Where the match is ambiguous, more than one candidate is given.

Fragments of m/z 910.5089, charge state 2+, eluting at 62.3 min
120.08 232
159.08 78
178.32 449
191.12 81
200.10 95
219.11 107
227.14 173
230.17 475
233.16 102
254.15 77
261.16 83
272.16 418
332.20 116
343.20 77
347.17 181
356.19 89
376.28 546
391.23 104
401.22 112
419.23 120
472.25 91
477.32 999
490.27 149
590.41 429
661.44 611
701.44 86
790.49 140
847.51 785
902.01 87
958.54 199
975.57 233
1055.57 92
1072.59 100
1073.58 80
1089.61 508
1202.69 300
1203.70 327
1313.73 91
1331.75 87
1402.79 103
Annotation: y1 +K(tmt) (376.28); y2 +T (477.32); y3 +I (590.41); y4 +A (661.44); y5 +E (790.49); y6 +G (847.51); y7 +Q (975.57); y8 +N (1089.61); y9 +L (1202.69); b2 +SA (159.08); b3 +L (272.16); b4 +F (419.23); b5 +A (490.27); y7-NH3 (958.54); y8-NH3 (1072.59); y10-NH3 (1313.73); b3-H2O (254.15); b4-H2O (401.22); b5-H2O (472.25); a4 (391.23); internal FA-CO (191.12); internal AQ (200.10); internal FA (219.11); internal LF-CO (233.16); internal LF (261.16); internal ALF (332.20); internal FAQ (347.17); internal QLN (356.19); Imm-F (120.08); whole tag (230.17); y9 isotope (1203.70)
Putative peptide: SALFAQLNQGEAITK(tmt) (99%)
Monoisotopic mass: 1819.0043 Da; Mass error: -0.6 ppm; Intensity explained: 87%; Species: Homo sapiens; Neutral mass: 1819.003 Da

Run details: Source organism: Homo sapiens. Experimental condition: material: cultured cells. Proteolysis was carried out with trypsin. Data were collected with HCD fragmentation on Orbitrap Fusion Lumos.